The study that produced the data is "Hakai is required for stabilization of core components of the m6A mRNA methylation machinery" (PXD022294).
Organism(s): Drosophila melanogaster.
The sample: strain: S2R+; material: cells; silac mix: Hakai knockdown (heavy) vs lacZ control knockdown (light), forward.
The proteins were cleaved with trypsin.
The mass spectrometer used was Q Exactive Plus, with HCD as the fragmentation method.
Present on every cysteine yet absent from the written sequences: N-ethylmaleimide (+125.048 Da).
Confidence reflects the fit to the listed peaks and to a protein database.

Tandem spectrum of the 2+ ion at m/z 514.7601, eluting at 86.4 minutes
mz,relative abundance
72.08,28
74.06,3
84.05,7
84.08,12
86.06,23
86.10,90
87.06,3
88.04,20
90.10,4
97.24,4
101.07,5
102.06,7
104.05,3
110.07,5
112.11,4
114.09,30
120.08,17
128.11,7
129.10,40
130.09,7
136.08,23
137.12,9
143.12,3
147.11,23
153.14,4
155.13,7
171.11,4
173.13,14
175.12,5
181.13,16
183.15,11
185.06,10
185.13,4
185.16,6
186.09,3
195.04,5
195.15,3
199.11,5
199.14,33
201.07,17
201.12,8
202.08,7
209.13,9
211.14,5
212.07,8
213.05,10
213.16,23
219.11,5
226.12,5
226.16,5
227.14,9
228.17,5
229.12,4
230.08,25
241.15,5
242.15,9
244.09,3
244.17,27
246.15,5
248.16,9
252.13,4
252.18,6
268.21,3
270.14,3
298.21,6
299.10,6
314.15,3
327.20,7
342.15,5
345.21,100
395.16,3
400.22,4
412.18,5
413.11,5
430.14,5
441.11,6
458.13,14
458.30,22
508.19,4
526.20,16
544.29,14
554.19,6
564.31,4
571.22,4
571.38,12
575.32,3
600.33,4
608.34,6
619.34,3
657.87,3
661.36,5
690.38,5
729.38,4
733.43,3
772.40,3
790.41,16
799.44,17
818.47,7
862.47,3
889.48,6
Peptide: DNCLIPTK 0.99
Mods: only the fixed ones
Chemical formula: C44H73N11O15S
Monoisotopic mass: 1027.5008 Da
Precursor error: +4.7 ppm
Explained intensity: 43%
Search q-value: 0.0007
Taxon: Drosophila melanogaster
Order not shown by the fragments: D1-N2
Assigned peaks: 74.06 [T immonium]; 84.08 [K-17 immonium]; 86.10 [L/I immonium]; 87.06 [N immonium]; 88.04 [a1]; 129.10 [y1-18]; 130.09 [y1-17]; 147.11 [y1]; 202.08 [a2]; 212.07 [b2-18]; 213.05 [b2-17]; 230.08 [b2]; 248.16 [y2]; 327.20 [y3-18]; 345.21 [y3]; 400.22 [y6^2+]; 430.14 [a3]; 441.11 [b3-17]; 458.13 [b3]; 458.30 [y4]; 554.19 [b4-17]; 571.22 [b4]; 571.38 [y5]; 799.44 [y6]